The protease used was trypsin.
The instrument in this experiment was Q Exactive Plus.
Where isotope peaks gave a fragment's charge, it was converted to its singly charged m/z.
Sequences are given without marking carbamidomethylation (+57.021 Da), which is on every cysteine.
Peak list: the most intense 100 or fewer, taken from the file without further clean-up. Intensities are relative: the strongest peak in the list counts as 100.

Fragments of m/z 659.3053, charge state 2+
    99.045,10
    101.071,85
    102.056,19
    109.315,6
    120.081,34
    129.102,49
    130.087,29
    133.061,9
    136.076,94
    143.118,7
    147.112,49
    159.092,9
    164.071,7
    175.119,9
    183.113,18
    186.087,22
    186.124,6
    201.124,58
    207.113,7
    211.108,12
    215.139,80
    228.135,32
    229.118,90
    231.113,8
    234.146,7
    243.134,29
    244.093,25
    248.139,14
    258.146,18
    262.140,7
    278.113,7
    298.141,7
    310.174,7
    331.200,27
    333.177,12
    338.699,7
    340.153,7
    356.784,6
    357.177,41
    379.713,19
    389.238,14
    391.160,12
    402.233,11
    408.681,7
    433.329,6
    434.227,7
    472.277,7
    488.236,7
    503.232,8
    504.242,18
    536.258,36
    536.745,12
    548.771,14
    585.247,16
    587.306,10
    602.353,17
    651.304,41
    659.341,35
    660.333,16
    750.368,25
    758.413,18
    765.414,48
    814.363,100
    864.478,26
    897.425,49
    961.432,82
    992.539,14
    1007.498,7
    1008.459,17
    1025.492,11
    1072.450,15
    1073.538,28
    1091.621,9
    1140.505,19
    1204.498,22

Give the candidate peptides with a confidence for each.
1. IDQFYDM[Oxidation]IEK (99%)

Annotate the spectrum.
101.071 imm. Q | 102.056 imm. E | 120.081 imm. F | 129.102 y1-H2O | 130.087 y1-NH3 | 136.076 imm. Y | 147.112 y1 | 201.124 a2 | 211.108 b2-H2O | 215.139 int IE-CO | 229.118 b2 | 243.134 int IE | 244.093 int DQ | 258.146 y2-H2O | 340.153 b3-NH3 | 357.177 b3 | 389.238 y3 | 391.160 int DQF | 472.277 y4-CH4SO | 504.242 b4 | 536.745 y8-NH3++ | 587.306 y5-CH4SO | 651.304 y5 | 750.368 y6-CH4SO | 814.363 y6 | 961.432 y7 | 1025.492 y8-CH4SO | 1072.450 y8-NH3 | 1204.498 y9